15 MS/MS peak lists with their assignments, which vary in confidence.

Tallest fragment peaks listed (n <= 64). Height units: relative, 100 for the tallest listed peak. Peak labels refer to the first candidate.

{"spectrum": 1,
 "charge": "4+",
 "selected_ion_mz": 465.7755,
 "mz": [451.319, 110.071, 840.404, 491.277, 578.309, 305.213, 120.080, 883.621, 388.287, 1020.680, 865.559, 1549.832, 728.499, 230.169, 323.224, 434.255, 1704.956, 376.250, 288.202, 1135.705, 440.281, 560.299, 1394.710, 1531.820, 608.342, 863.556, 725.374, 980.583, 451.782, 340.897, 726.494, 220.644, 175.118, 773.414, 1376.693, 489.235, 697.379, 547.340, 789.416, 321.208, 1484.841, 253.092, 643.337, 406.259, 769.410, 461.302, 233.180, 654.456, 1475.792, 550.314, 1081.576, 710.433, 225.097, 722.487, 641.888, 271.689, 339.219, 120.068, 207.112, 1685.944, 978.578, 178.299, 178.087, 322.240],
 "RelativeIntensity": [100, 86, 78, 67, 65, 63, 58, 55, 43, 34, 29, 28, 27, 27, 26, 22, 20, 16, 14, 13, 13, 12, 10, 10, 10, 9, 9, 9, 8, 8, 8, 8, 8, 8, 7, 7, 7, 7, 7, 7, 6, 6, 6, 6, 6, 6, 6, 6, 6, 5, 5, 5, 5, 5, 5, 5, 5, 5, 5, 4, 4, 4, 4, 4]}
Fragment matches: imm(H) = 110.071 | imm(F) = 120.080 | internal DH-CO = 225.097 | internal DH = 253.092 | tag ion = 305.213 | y3+++ = 340.897 | b1 = 376.250 | y1 = 451.319 | b6++ = 489.235 | b2 = 491.277 | a3 = 550.314 | b3-H2O = 560.299 | b3 = 578.309 | y5++ = 641.888 | a4 = 697.379 | b4 = 725.374 | b5 = 840.404 | y2 = 883.621 | y3 = 1020.680 | y4 = 1135.705 | y7 = 1484.841
Best hit: [TMTpro]-ADSFDHK[TMTpro]K[TMTpro]
Probability: 99%
Backbone bonds with an ion: 7 of 7; Source protein: Parvalbumin alpha (Pvalb, P32848); Position in protein: 22-29; Cleavage: one end was not made by the enzyme

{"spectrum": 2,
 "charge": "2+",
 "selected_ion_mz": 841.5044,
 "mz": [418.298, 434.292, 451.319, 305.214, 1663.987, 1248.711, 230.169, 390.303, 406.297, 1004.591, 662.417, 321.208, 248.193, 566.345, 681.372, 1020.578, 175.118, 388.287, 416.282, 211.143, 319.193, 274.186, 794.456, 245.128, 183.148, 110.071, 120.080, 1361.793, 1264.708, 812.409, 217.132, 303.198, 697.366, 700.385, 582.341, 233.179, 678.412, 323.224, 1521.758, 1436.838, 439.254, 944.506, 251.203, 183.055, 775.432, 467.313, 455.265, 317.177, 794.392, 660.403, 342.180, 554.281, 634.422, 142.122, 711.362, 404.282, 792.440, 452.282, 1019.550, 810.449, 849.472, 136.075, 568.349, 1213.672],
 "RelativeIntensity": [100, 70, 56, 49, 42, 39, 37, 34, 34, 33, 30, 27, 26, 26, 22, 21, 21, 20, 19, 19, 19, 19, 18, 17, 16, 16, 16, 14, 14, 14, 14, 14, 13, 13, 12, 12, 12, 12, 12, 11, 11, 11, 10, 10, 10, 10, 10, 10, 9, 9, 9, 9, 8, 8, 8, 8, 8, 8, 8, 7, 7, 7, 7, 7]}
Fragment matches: imm(F) = 120.080 | tag ion = 305.214 | a1 = 390.303 | b1 = 418.298 | y1-NH3 = 434.292 | internal PIID = 439.254 | y1 = 451.319 | internal PIIDD = 554.281 | y2 = 566.345 | b3-H2O = 660.403 | b3 = 678.412 | y3 = 681.372 | y4 = 794.456 | y6 = 1004.591 | b8-H2O = 1213.672 | y8 = 1264.708
Best hit: [TMTpro]-LP[Oxidation]FPIIDDK[TMTpro]
Probability: 50%
Also possible: [TMTpro]-LPFP[Oxidation]IIDDK[TMTpro] (15%); something else (35%)

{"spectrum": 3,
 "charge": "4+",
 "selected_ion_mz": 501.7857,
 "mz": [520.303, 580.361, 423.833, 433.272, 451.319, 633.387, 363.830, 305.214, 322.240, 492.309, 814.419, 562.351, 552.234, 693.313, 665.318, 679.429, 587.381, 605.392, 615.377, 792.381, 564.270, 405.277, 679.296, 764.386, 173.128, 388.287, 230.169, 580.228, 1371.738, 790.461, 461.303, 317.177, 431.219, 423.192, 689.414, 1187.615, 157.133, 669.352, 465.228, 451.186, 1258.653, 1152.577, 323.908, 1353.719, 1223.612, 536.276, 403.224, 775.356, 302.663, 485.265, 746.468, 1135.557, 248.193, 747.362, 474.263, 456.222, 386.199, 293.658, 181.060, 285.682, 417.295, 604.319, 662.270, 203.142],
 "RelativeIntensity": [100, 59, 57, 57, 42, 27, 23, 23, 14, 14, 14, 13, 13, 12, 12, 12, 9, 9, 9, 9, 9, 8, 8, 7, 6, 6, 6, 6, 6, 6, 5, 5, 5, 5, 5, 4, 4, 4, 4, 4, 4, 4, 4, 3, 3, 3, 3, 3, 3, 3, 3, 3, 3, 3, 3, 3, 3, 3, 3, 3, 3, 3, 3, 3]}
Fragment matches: tag ion = 305.214 | a1 = 405.277 | b1 = 433.272 | y1 = 451.319 | y5-NH3++ = 465.228 | a2 = 492.309 | b2 = 520.303 | y2-H2O = 562.351 | y2 = 580.361 | a3 = 605.392 | b3-H2O = 615.377 | b3 = 633.387 | y3 = 679.429 | b4 = 746.468 | y4-H2O = 814.419 | y7 = 1187.615 | y8 = 1258.653 | y9-H2O = 1353.719 | y9 = 1371.738
Best hit: [TMTpro]-QSILAIQNEVEK[TMTpro] + an aluminium ion in place of three protons (+23.958 Da) (site open)
Probability: 90%
Source protein: Alpha-actinin-2 (Actn2, Q9JI91); Position in protein: 573-584

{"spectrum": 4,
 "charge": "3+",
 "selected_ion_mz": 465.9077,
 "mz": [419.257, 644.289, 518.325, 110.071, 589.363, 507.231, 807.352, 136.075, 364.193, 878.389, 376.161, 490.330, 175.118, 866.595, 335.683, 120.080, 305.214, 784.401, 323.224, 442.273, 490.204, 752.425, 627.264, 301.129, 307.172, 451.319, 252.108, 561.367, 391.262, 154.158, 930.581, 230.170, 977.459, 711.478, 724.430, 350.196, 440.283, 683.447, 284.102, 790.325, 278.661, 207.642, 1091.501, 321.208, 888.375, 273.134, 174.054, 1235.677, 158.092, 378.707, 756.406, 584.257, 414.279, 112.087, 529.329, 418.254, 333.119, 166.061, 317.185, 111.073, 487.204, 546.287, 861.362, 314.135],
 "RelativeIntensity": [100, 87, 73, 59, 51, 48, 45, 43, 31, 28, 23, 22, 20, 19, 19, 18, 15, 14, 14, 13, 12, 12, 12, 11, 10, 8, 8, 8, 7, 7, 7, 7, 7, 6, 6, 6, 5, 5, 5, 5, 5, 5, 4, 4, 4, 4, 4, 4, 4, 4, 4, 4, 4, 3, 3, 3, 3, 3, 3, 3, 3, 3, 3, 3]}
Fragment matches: imm(H) = 110.071 | imm(H) isotope = 111.073 | imm(R-NH3) = 112.087 | imm(Y) = 136.075 | y1-NH3 = 158.092 | y1 = 175.118 | internal HN = 252.108 | internal YH-CO = 273.134 | internal YH = 301.129 | tag ion = 305.214 | y4-NH3++ = 314.135 | internal NW[Dioxidation] = 333.119 | y2-NH3 = 376.161 | a1 = 391.262 | b1 = 419.257 | y3-NH3 = 490.204 | a2 = 490.330 | y3 = 507.231 | b2 = 518.325 | a3 = 561.367 | b3 = 589.363 | y4-NH3 = 627.264 | y4 = 644.289 | a4 = 724.430 | b4 = 752.425 | y5-NH3 = 790.325 | y5 = 807.352 | y6-NH3 = 861.362 | y6 = 878.389 | y7 = 977.459
Best hit: [TMTpro]-NVAYHNW[Dioxidation]R
Probability: 90%
Backbone bonds with an ion: 6 of 7; Source protein: cGMP-specific 3',5'-cyclic phosphodiesterase (Pde5a, Q8CG03); Position in protein: 599-606

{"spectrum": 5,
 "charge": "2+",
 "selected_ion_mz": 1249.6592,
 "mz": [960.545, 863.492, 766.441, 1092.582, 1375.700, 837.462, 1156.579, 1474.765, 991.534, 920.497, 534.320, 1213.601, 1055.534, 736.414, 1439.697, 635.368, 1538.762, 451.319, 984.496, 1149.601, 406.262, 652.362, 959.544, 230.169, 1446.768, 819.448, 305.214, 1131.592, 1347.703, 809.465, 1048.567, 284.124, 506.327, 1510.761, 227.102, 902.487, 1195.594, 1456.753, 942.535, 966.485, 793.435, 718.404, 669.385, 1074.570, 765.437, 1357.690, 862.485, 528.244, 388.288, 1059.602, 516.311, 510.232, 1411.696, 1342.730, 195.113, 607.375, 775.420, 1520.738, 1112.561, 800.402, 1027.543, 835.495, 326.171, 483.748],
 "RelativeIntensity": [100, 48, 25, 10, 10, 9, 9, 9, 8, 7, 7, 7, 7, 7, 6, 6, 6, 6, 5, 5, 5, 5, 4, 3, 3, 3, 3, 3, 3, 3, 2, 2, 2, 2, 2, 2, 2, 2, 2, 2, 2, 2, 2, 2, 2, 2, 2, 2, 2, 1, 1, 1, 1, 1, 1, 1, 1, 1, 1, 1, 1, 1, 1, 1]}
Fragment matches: internal PP = 195.113 | internal PE = 227.102 | internal GPE = 284.124 | tag ion = 305.214 | internal PEV = 326.171 | b1 = 406.262 | y1 = 451.319 | a2 = 506.327 | internal PPPW[Dioxidation] = 510.232 | b2-H2O = 516.311 | b2 = 534.320 | a3 = 607.375 | b3 = 635.368 | y2-NH3 = 652.362 | y2 = 669.385 | b4-H2O = 718.404 | b4 = 736.414 | y3 = 766.441 | a5 = 809.465 | b5-H2O = 819.448 | b5 = 837.462 | y4 = 863.492 | b6-CH4SO = 920.497 | y5 = 960.545 | b6-H2O = 966.485 | b6 = 984.496 | b7-CH4SO = 991.534 | a7 = 1027.543 | b7 = 1055.534 | b8-CH4SO = 1092.582 | b9-CH4SO = 1149.601 | b8 = 1156.579 | b9-H2O = 1195.594 | b9 = 1213.601 | y9 = 1342.730 | b11-CH4SO = 1375.700 | a11 = 1411.696 | b11 = 1439.697 | b12-CH4SO = 1474.765 | a12 = 1510.761 | b12 = 1538.762
Best hit: [TMTpro]-TQTTTM[Oxidation]ATGPEVPPPW[Dioxidation]K[TMTpro]
Probability: 90%
Backbone bonds with an ion: 15 of 16; Source protein: Titin (Ttn, A2ASS6); Position in protein: 329-345

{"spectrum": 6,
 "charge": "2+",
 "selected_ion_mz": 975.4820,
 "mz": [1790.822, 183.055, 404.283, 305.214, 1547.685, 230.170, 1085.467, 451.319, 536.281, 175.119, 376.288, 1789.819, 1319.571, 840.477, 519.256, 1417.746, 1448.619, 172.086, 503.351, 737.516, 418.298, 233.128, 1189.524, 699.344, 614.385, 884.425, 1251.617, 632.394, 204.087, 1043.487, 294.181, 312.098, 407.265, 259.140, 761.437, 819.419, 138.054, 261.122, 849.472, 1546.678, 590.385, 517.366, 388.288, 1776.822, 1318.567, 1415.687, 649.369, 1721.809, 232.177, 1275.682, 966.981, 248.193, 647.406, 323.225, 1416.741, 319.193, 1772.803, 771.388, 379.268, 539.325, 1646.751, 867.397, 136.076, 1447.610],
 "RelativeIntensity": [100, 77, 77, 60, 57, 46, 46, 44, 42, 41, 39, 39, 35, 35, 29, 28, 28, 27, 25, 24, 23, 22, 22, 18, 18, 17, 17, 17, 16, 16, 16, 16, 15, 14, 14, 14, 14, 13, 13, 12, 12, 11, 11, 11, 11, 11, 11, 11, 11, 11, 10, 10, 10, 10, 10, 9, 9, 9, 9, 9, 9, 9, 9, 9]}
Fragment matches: imm(Y) = 136.076 | y1 = 175.119 | y2-NH3 = 259.140 | tag ion = 305.214 | a1 = 376.288 | b1 = 404.283 | b2 = 503.351 | y4-NH3 = 519.256 | y4 = 536.281 | b3-H2O = 614.385 | b3 = 632.394 | y5 = 699.344 | b4 = 761.437 | y7-NH3 = 867.397 | y7 = 884.425 | y8-NH3 = 1085.467 | y9 = 1189.524 | b8 = 1251.617 | y10 = 1318.567 | y11 = 1447.610 | y12 = 1546.678
Best hit: [TMTpro]-VVEESW[Dioxidation]NAYPYTR
Probability: 90%
Backbone bonds with an ion: 8 of 12; Source protein: Membrane-associated phosphatidylinositol transfer protein 2 (Pitpnm2, Q6ZPQ6); Position in protein: 84-96

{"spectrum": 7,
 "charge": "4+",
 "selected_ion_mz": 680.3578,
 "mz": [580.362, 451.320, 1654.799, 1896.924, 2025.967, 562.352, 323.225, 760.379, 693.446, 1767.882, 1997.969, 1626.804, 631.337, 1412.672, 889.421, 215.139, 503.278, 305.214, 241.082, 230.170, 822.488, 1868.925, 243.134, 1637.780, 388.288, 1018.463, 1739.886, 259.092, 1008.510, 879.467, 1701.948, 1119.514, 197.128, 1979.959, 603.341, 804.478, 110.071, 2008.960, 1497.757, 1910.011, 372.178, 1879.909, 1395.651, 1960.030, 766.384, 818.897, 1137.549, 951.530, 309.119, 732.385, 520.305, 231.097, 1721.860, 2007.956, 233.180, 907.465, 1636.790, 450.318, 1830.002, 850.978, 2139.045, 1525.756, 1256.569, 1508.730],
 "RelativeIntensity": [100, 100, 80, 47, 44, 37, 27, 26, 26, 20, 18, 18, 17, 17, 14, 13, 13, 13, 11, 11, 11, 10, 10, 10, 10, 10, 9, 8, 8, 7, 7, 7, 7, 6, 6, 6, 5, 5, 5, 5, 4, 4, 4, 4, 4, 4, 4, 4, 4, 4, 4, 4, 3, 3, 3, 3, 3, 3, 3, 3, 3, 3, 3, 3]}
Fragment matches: imm(H) = 110.071 | internal LE-CO = 215.139 | internal ET = 231.097 | internal Q[Ammonia-loss]E = 241.082 | internal LE = 243.134 | internal EE = 259.092 | tag ion = 305.214 | internal EIE = 372.178 | y1 = 451.320 | b2-NH3 = 503.278 | b2 = 520.305 | y2-H2O = 562.352 | y2 = 580.362 | a3 = 603.341 | b3 = 631.337 | y3 = 693.446 | a4 = 732.385 | b4 = 760.379 | y4-H2O = 804.478 | b11-H2O++ = 818.897 | y4 = 822.488 | y11++ = 850.978 | b5 = 889.421 | y5 = 951.530 | b6 = 1018.463 | b7 = 1119.514 | b8 = 1256.569 | b9-NH3 = 1395.651 | b9 = 1412.672 | a10 = 1497.757 | b10-NH3 = 1508.730 | b10 = 1525.756 | a11 = 1626.804 | b11-H2O = 1636.790 | b11-NH3 = 1637.780 | b11 = 1654.799 | a12 = 1739.886 | b12 = 1767.882 | y12 = 1830.002 | a13 = 1868.925 | b13-NH3 = 1879.909 | b13 = 1896.924 | a14 = 1997.969 | b14-H2O = 2007.956 | b14-H2O isotope = 2008.960 | b14 = 2025.967 | b15 = 2139.045
Best hit: [TMTpro]-QSQ[Ammonia-loss]EEETHRLEIEELEK[TMTpro]
Probability: 50%
Also possible: [TMTpro]-Q[Ammonia-loss]SQEEETHRLEIEELEK[TMTpro] (20%); something else (30%)

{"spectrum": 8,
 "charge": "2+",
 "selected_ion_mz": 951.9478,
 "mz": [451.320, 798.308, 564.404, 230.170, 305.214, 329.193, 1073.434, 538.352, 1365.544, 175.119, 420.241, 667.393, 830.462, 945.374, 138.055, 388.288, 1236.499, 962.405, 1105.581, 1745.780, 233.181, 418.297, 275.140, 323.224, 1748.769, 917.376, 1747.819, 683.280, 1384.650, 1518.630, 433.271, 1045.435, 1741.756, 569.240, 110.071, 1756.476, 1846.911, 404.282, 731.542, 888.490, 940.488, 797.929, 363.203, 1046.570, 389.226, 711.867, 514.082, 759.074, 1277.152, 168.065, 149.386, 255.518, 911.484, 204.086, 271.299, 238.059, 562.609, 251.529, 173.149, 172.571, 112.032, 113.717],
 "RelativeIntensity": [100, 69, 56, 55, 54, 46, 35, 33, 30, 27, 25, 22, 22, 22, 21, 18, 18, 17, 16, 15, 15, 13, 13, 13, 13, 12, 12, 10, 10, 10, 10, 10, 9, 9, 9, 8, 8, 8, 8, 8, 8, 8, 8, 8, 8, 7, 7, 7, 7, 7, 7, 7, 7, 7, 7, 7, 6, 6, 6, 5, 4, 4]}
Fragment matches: tag ion = 305.214 | b1 = 420.241 | y1 = 451.320 | y2 = 538.352 | b2 = 569.240 | y3 = 667.393 | b3 = 683.280 | b4 = 798.308 | y4 = 830.462 | a5 = 917.376 | b5 = 945.374 | a6 = 1045.435 | b6 = 1073.434 | y6 = 1105.581 | b7 = 1236.499 | b8 = 1365.544
Best hit: [+304.2071]-N[+0.9840]C[+45.9877]NDFQYESK[+304.2071]
Probability: 90%
Source protein: 14-3-3 protein eta (Ywhah, P68510); Position in protein: 111-120

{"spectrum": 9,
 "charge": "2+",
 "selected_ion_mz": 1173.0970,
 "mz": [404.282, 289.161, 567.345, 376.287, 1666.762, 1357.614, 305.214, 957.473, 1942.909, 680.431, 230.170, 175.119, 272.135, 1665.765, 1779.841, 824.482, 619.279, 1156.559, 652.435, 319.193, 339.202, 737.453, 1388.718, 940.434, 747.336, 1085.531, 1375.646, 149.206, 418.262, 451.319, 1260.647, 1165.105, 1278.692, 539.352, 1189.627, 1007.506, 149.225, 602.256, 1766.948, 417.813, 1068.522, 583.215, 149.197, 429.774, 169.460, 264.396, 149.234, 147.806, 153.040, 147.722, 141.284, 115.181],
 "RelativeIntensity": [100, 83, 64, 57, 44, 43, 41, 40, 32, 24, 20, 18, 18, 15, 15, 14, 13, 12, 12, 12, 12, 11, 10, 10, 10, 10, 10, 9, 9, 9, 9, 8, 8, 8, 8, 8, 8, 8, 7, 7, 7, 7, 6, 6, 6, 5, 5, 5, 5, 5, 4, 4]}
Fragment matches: y1 = 175.119 | y2-NH3 = 272.135 | y2 = 289.161 | tag ion = 305.214 | internal QPL = 339.202 | a1 = 376.287 | b1 = 404.282 | a2 = 539.352 | b2 = 567.345 | y5-NH3 = 602.256 | y5 = 619.279 | a3 = 652.435 | b3 = 680.431 | b4 = 737.453 | y6 = 747.336 | b5 = 824.482 | y8 = 957.473 | y9 = 1085.531 | y10 = 1156.559 | b7 = 1189.627 | b8 = 1260.647 | y11-NH3 = 1357.614 | b9 = 1388.718 | y14 = 1665.765
Best hit: [TMTpro]-VYIGSFW[Dioxidation]AQPLQNTDNR
Probability: 90%
Backbone bonds with an ion: 12 of 16; Source protein: EH domain-containing protein 4 (Ehd4, Q9EQP2); Position in protein: 255-271

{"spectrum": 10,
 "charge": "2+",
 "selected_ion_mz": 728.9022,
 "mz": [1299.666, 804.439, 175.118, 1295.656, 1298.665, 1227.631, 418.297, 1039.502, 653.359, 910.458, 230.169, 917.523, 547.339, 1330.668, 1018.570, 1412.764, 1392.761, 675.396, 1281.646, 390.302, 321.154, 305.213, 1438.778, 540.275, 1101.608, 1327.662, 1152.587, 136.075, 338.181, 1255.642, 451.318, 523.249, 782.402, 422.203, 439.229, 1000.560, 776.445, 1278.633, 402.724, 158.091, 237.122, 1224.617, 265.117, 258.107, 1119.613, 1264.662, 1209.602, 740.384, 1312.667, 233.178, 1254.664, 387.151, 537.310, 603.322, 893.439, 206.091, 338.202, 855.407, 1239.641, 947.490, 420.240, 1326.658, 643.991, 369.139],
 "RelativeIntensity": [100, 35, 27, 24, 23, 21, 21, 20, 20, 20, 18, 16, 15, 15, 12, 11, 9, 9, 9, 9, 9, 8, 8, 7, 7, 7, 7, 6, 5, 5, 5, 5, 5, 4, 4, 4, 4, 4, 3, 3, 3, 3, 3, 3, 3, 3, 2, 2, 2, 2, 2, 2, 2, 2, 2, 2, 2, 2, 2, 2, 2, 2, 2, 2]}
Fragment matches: imm(Y) = 136.075 | y1-NH3 = 158.091 | y1 = 175.118 | internal TY-CO = 237.122 | internal EQ = 258.107 | internal TY = 265.117 | tag ion = 305.213 | y2-NH3 = 321.154 | y2 = 338.181 | internal EQE-H2O = 369.139 | internal EQE = 387.151 | a1 = 390.302 | b1 = 418.297 | y3-NH3 = 422.203 | y3 = 439.229 | y4-NH3 = 523.249 | y4 = 540.275 | b2 = 547.339 | y5 = 653.359 | b3 = 675.396 | a4 = 776.445 | y6 = 782.402 | b4 = 804.439 | y7-NH3 = 893.439 | y7 = 910.458 | b5 = 917.523 | b6-H2O = 1000.560 | b6 = 1018.570 | y8 = 1039.502 | b7-H2O = 1101.608 | b7 = 1119.613 | b8-H2O = 1264.662
Best hit: [TMTpro]-LEQEITTYR
Probability: 75%
Also possible: something else (25%)

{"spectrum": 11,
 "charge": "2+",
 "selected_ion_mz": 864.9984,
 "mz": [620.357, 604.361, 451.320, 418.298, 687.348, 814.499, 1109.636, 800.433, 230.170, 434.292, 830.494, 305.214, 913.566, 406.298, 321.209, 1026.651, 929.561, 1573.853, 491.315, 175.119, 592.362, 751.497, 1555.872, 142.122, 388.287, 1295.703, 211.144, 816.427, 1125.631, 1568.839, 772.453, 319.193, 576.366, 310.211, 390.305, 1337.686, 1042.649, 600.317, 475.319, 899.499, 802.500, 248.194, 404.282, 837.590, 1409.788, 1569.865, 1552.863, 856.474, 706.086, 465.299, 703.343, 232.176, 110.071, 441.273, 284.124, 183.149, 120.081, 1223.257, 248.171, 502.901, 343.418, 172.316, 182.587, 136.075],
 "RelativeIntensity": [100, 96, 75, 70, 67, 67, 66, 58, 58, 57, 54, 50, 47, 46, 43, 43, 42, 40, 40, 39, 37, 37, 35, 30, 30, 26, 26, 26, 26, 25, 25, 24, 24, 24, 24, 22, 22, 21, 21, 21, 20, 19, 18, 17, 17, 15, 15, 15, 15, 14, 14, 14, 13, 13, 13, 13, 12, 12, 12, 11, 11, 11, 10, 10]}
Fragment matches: no assignments
Best hit: unknown

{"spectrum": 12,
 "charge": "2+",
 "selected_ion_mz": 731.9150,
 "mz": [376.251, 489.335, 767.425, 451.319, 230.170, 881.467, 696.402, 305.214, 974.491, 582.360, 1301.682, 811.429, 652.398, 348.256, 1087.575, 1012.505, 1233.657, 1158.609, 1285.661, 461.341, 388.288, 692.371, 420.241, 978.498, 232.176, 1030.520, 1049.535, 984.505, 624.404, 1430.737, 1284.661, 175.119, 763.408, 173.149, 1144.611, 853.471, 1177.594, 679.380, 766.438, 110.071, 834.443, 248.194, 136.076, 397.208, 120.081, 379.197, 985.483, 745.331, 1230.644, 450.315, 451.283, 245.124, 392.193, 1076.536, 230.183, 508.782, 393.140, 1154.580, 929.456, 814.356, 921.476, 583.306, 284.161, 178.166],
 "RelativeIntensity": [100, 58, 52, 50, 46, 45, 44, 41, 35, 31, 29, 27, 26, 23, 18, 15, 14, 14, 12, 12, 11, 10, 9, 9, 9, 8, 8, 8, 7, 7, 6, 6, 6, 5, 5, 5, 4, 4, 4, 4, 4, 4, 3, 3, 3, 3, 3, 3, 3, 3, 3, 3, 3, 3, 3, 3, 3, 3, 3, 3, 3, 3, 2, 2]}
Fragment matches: imm(Y) = 136.076 | tag ion = 305.214 | a1 = 348.256 | b1 = 376.251 | internal YN[Deamidated]N = 393.140 | y1 = 451.319 | a2 = 461.341 | b2 = 489.335 | y2 = 582.360 | a3 = 624.404 | b3 = 652.398 | y3-NH3 = 679.380 | y3 = 696.402 | b4 = 767.425 | y4 = 811.429 | a5 = 853.471 | b5 = 881.467 | y5 = 974.491 | b6 = 1012.505 | y6 = 1087.575
Best hit: [TMTpro]-AIYN[Deamidated]NMK[TMTpro]
Probability: 99%
Backbone bonds with an ion: 6 of 6

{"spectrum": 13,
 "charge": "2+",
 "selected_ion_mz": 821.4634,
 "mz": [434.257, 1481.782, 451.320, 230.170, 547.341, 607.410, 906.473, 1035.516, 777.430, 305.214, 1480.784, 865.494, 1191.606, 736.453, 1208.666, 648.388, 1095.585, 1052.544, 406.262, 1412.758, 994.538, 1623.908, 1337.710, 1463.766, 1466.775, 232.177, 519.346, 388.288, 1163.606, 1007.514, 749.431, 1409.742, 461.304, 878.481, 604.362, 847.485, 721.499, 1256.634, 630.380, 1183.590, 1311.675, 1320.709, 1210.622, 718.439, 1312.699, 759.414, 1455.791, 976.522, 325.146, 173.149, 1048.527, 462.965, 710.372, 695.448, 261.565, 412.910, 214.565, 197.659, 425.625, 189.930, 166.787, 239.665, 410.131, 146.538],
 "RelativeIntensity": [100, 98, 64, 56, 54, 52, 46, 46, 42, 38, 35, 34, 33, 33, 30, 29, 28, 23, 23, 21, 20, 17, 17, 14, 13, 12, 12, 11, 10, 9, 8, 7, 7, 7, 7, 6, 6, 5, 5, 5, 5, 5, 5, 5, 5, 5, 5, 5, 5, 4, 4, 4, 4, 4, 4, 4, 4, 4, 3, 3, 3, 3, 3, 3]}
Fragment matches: tag ion = 305.214 | a1 = 406.262 | b1 = 434.257 | y1 = 451.320 | a2 = 519.346 | b2 = 547.341 | y2 = 607.410 | b3-H2O = 630.380 | b3 = 648.388 | y3-H2O = 718.439 | y3 = 736.453 | a4 = 749.431 | b4-H2O = 759.414 | b4 = 777.430 | y4-H2O = 847.485 | y4 = 865.494 | b5 = 906.473 | y5-H2O = 976.522 | y5 = 994.538 | a6 = 1007.514 | b6 = 1035.516 | y6 = 1095.585 | b7 = 1191.606 | y7 = 1208.666
Best hit: [TMTpro]-ELTEEERK[TMTpro]
Probability: 90%
Backbone bonds with an ion: 7 of 7; Source protein: Transcriptional regulator ATRX (Atrx, Q61687); Position in protein: 2248-2255; Cleavage: one end was not made by the enzyme

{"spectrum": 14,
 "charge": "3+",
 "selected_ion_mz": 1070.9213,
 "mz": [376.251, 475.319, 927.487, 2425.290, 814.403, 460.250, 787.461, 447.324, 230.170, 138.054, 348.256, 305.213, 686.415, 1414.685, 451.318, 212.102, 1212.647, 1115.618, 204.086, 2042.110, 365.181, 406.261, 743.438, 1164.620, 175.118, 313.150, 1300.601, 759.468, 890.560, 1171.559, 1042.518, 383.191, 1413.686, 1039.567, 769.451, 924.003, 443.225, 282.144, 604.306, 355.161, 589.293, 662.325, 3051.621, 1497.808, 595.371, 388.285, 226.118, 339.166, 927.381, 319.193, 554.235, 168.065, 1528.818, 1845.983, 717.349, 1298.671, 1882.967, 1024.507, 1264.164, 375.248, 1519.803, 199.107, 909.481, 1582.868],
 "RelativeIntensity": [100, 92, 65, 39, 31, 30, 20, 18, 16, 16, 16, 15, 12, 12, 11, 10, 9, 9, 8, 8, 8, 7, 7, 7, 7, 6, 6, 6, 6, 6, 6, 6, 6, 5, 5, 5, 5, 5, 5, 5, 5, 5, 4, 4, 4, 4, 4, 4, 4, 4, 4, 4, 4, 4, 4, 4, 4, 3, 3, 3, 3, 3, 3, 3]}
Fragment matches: y1 = 175.118 | internal TP = 199.107 | internal PN = 212.102 | internal PQ = 226.118 | internal PPS = 282.144 | tag ion = 305.213 | internal PNT = 313.150 | a1 = 348.256 | internal PQE = 355.161 | b1 = 376.251 | internal TPPS = 383.191 | y4-NH3 = 443.225 | a2 = 447.324 | y4 = 460.250 | b2 = 475.319 | y5 = 589.293 | b4 = 686.415 | y6 = 717.349 | a5 = 759.468 | b5-H2O = 769.451 | b5 = 787.461 | y7 = 814.403 | y8-H2O = 909.481 | y8 = 927.487 | y9-H2O = 1024.507 | y9 = 1042.518 | y10 = 1171.559 | y19++ = 1212.647 | y11 = 1300.601 | y12 = 1413.686 | y13 = 1845.983 | y15 = 2042.110
Best hit: [TMTpro]-AVPNTPPSTPVK[TMTpro]LEEDLPQEPTSR
Probability: 99%
Backbone bonds with an ion: 16 of 23; Source protein: Alpha-adducin (Add1, Q9QYC0); Position in protein: 606-629; Cleavage: one end was not made by the enzyme

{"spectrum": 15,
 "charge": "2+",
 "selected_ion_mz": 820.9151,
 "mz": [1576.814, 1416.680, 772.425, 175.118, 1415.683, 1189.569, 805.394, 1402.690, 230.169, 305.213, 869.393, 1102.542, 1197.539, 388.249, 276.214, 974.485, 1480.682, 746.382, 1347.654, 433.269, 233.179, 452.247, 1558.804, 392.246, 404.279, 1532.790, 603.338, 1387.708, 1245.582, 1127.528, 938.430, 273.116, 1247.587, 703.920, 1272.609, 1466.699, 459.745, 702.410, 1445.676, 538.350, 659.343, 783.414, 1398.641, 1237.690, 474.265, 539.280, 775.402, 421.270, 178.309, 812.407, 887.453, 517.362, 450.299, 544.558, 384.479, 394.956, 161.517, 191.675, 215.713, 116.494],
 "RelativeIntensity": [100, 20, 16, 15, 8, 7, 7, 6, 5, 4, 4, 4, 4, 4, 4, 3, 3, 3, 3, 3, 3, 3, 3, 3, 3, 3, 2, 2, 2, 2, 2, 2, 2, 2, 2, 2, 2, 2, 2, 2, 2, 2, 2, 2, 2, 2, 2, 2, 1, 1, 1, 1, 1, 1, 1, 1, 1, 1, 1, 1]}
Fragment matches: y1 = 175.118 | y2-NH3 = 273.116 | tag ion = 305.213 | b1 = 452.247 | y4 = 474.265 | b2 = 539.280 | b3-CH4SO = 603.338 | y6 = 659.343 | y7 = 772.425 | b5-CH4SO = 805.394 | b5 = 869.393 | y8 = 887.453 | y9 = 974.485 | y10 = 1102.542 | y11 = 1189.569 | b11 = 1466.699
Best hit: [TMTpro]-M[Oxidation]SQSDIANAIDR
Probability: 99%
Backbone bonds with an ion: 8 of 11; Source protein: Collagen alpha-6(VI) chain (Col6a6, Q8C6K9); Position in protein: 679-690; Cleavage: one end was not made by the enzyme

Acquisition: Species sampled: Mus musculus. Proteins were subjected to digestion with trypsin. The peptides were measured on Orbitrap Fusion Lumos.